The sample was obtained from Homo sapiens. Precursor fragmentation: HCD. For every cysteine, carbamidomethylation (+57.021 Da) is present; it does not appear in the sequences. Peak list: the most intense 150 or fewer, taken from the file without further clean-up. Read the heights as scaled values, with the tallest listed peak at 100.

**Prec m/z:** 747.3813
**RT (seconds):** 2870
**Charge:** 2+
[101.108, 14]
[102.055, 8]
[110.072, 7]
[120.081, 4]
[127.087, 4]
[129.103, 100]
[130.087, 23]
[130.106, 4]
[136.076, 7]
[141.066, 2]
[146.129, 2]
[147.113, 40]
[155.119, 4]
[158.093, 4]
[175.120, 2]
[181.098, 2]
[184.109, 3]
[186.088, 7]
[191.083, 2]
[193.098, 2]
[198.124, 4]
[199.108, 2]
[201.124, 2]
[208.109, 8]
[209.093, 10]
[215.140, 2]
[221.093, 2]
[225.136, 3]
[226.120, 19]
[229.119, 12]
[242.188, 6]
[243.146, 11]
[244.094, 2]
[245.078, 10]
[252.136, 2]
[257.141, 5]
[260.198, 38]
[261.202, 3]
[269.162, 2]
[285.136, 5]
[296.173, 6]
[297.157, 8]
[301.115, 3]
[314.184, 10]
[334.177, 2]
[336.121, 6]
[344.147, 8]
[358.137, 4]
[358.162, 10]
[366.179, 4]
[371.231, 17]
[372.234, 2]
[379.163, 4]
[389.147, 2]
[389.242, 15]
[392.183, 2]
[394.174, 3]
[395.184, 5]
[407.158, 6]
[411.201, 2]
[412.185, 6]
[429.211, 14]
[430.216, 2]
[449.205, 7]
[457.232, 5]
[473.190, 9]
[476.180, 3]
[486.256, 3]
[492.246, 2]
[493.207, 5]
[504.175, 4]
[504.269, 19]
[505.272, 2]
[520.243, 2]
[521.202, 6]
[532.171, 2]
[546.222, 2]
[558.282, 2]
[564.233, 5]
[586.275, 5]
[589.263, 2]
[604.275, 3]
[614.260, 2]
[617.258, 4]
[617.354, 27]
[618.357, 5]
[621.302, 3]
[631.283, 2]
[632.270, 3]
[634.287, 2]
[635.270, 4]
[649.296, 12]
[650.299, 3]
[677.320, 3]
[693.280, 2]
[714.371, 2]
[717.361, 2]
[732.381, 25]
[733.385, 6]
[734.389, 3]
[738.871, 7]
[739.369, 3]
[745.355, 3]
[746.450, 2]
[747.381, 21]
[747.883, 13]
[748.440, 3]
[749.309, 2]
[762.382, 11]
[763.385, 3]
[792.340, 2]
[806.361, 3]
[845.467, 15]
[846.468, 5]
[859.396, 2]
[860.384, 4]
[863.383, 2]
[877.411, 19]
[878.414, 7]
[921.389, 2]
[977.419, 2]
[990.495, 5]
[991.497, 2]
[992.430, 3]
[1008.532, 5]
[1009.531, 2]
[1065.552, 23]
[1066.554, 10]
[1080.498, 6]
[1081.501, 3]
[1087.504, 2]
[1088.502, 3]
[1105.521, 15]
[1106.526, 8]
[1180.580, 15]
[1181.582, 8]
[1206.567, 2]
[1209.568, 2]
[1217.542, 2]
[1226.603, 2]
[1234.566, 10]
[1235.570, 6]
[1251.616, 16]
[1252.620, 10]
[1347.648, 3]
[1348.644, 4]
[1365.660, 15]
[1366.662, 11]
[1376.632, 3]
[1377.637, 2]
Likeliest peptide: KNADGYIDLDELK
Conf.: 99%
Calculated mass: 1492.7409 Da | Precursor mass error: +4.8 ppm | Share of listed intensity explained: 82% | Bonds covered: 12 of 12 | Protein match: Troponin C, slow skeletal and cardiac muscles (TNNC1, P63316) | Protein positions: 106-118 | Taxon: Homo sapiens | Neutral mass: 1492.748 Da
Peak assignments: 147.113 is y1, 260.198 is y2, 389.242 is y3, 504.269 is y4, 617.354 is y5, 732.381 is y6, 845.467 is y7, 1008.532 is y8, 1065.552 is y9, 1180.580 is y10, 1251.616 is y11, 1365.660 is y12, 243.146 is b2, 314.184 is b3, 429.211 is b4, 649.296 is b6, 762.382 is b7, 877.411 is b8, 990.495 is b9, 1105.521 is b10, 1234.566 is b11, 1347.648 is b12, 129.103 is y1-H2O, 130.087 is y1-NH3, 242.188 is y2-H2O, 371.231 is y3-H2O, 486.256 is y4-H2O, 714.371 is y6-H2O, 1348.644 is y12-NH3, 225.136 is b2-H2O, 226.120 is b2-NH3, 296.173 is b3-H2O, 297.157 is b3-NH3, 411.201 is b4-H2O, 412.185 is b4-NH3, 631.283 is b6-H2O, 632.270 is b6-NH3, 745.355 is b7-NH3, 859.396 is b8-H2O, 860.384 is b8-NH3, 1087.504 is b10-H2O, 1088.502 is b10-NH3, 1217.542 is b11-NH3, 101.108 is a1, 621.302 is a6, 734.389 is a7, 1206.567 is a11, 738.871 is parent-NH3++, 747.381 is parent++, 158.093 is internal NA-CO, 186.088 is internal NA, 193.098 is internal GY-CO, 201.124 is internal ID-CO, 221.093 is internal GY, 229.119 is internal ID, 244.094 is internal ADG, 245.078 is internal DE, 301.115 is internal NAD, 334.177 is internal GYI, 336.121 is internal DGY, 344.147 is internal DLD, 358.137 is internal NADG, 358.162 is internal LDE, 392.183 is internal YID, 407.158 is internal ADGY, 449.205 is internal DGYI, 457.232 is internal IDLD, 473.190 is internal DLDE, 505.272 is internal YIDL, 102.055 is Imm-E, 136.076 is Imm-Y, 130.106 is y1-H2O isotope, 261.202 is y2 isotope, 372.234 is y3-H2O isotope, 430.216 is b4 isotope, 618.357 is y5 isotope, 650.299 is b6 isotope, 733.385 is y6 isotope, 739.369 is parent-NH3++ isotope, 747.883 is parent++ isotope, 763.385 is b7 isotope, 846.468 is y7 isotope, 878.414 is b8 isotope, 991.497 is b9 isotope, 1009.531 is y8 isotope, 1066.554 is y9 isotope, 1106.526 is b10 isotope, 1181.582 is y10 isotope, 1235.570 is b11 isotope, 1252.620 is y11 isotope, 1366.662 is y12 isotope